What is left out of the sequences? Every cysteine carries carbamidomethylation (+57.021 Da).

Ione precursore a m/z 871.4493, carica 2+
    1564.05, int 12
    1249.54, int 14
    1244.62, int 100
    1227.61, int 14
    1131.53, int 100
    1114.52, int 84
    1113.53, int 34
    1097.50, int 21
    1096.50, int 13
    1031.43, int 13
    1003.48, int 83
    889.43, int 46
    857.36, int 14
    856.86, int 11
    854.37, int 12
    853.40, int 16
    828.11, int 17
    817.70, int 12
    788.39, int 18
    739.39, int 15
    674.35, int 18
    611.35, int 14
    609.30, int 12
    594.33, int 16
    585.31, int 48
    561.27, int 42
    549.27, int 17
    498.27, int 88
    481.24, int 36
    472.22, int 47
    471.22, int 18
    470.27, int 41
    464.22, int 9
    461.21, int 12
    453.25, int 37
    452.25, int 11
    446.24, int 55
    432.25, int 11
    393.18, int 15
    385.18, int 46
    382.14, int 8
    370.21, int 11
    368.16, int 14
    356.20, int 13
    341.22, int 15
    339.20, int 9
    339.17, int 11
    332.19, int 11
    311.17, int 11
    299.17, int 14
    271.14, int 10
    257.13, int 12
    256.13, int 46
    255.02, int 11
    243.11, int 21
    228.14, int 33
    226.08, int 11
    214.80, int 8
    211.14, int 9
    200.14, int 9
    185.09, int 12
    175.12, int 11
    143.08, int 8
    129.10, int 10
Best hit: AAQNLIQNTNIDNGQK
P(correct): 0.99
Modified residues: none; Formula: C71H120N24O27; Matched intensity: 63%; Protein: Mediator of RNA polymerase II transcription subunit 29 (MED29, Q9NX70); Location: 78-93; Taxon: Homo sapiens; Measured neutral mass: 1740.884 Da
Annotated peaks: y3 (332.19) | y4 (446.24) | y5 (561.27) | y6 (674.35) | y7 (788.39) | y8 (889.43) | y9 (1003.48) | y10 (1131.53) | y11 (1244.62) | b2 (143.08) | b3 (271.14) | b4 (385.18) | b5 (498.27) | b6 (611.35) | y1-H2O (129.10) | y10-H2O (1113.53) | y10-NH3 (1114.52) | y11-NH3 (1227.61) | b4-NH3 (368.16) | b5-NH3 (481.24) | b6-NH3 (594.33) | a5 (470.27) | internal NL-CO (200.14) | internal NL (228.14) | internal QN (243.11) | internal NLI (341.22) | internal QNL (356.20)

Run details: The material is from Homo sapiens. The experiment used HCD for fragmentation.